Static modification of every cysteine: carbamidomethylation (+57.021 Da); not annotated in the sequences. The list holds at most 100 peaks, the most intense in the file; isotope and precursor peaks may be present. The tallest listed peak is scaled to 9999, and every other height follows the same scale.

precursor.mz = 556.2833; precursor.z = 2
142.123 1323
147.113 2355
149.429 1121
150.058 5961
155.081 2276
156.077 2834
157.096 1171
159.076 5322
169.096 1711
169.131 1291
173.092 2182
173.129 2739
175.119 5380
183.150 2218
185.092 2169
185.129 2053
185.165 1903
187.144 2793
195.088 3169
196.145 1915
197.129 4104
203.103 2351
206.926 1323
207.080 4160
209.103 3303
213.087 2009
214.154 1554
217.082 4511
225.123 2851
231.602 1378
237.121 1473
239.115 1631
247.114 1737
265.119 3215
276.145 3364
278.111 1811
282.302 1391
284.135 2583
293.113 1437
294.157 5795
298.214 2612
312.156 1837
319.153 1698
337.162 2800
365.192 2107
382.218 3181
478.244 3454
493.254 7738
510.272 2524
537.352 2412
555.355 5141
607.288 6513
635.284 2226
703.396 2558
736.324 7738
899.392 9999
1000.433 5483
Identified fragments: 150.058 (y1); 157.096 (b2); 207.080 (y2); 276.145 (b3-H2O); 294.157 (b3); 337.162 (HAQ internal); 365.192 (b4); 478.244 (y9++); 493.254 (b5); 703.396 (b7)
Peptide matches:
1. GVHAQPLTTGM (confident)
Mods: none
Explained intensity: 22%
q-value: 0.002
Source protein: Protein arg-6, mitochondrial (MMYC01_207292, A0A175VYM0)
Protein's organism: Madurella mycetomatis
Measured neutral mass: 1110.552 Da

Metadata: Sample species: Madurella mycetomatis. The sample: strain: MM55; material: mycelia; treatment: iron limitation; time: 7 days; medium: iron-deplete yeast nitrogen base with glucose and glutamine, pH 6.5; extract: SDS lysate, FASP tryptic digest. The peptides result from digestion with trypsin. The peptide ions were fragmented by HCD; the mass spectrometer was Q Exactive.